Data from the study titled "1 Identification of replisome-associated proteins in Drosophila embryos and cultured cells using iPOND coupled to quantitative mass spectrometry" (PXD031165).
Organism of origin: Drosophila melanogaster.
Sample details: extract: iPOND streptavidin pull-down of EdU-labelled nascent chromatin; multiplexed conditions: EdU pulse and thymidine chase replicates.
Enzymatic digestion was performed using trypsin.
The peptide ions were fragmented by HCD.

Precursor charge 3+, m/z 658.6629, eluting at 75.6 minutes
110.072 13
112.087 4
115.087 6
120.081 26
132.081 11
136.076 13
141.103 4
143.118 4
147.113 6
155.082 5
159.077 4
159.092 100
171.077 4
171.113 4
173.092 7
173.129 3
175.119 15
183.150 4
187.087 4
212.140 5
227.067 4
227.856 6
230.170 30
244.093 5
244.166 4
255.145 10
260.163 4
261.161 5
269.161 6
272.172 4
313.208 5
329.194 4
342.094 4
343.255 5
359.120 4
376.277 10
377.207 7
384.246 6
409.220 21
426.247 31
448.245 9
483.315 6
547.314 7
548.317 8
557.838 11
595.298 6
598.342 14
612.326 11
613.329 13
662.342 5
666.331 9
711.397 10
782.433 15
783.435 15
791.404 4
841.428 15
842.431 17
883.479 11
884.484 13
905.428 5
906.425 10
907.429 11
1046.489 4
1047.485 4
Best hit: (tmt)-M(ox)AVDQDWTAVWPGPR
Posterior probability: 0.99
Modified residues: a TMT 6/10/11-plex tag on the N-terminus and oxidation on M1; Chemical formula: C86[13C]4H133N22[15N]O25S; Explained intensity: 60%; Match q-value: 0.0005; From protein: LD06441p (mRpS35, Q9VZX6); Residues: 72-86; Measured neutral mass: 1972.967 Da
Assigned peaks: imm(R-NH3) 112.087, internal AV-CO 143.118, internal PG 155.082, imm(W) 159.092, internal AV 171.113, internal TA 173.092, y1 175.119, tag ion 230.170, internal DQ 244.093, y2-NH3 255.145, y2 272.172, y3 329.194, internal DQD 359.120, b1 377.207, b2-CH4SO 384.246, y4-NH3 409.220, y4 426.247, b2 448.245, b3-CH4SO 483.315, b3 547.314, y5-NH3 595.298, b4-CH4SO 598.342, y5 612.326, b4 662.342, y6 711.397, y7 782.433, y7 13C 783.435, b6-CH4SO 841.428, y8 883.479, b6 905.428